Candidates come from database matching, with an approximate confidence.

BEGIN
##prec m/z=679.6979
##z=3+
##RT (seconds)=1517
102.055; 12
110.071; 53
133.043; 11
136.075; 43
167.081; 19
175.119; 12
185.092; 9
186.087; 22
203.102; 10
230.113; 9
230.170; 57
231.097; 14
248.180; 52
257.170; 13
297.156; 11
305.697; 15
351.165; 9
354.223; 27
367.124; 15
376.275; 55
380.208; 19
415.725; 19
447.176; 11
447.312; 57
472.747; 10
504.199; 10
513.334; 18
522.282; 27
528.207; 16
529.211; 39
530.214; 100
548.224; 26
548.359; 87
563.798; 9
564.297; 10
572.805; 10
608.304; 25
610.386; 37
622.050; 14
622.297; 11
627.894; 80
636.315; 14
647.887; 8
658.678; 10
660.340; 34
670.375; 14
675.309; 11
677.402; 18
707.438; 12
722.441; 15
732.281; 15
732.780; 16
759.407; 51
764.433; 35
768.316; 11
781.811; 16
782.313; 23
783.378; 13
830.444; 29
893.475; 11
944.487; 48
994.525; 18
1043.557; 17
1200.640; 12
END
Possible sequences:
1. [TMT6plex]-TEEAVANVTESETK[TMT6plex]A - confident, 99%
Molecular formula: C80[13C]8H147N19[15N]2O33
Calculated monoisotopic mass: 2036.0679 Da
Error: +1.9 ppm
Bond coverage: 10 of 14
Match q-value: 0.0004
Precursor neutral mass: 2036.072 Da
Peptide ends: one end was not made by the enzyme
Ion assignments: E immonium = 102.055 | intact tag = 230.170 | y2 = 447.312 | y3 = 548.359 | b4 = 660.340 | y4 = 677.402 | b5 = 759.407 | y5 = 764.433 | b6 = 830.444 | y6 = 893.475 | b7 = 944.487 | y7 = 994.525 | b8 = 1043.557

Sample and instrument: The sample derives from Oceanidesulfovibrio marinus. Sample conditions: run type: fraction series; strain: CS1; material: cells. Proteolysis was carried out with trypsin. Spectra from Q Exactive Plus, fragmentation method HCD.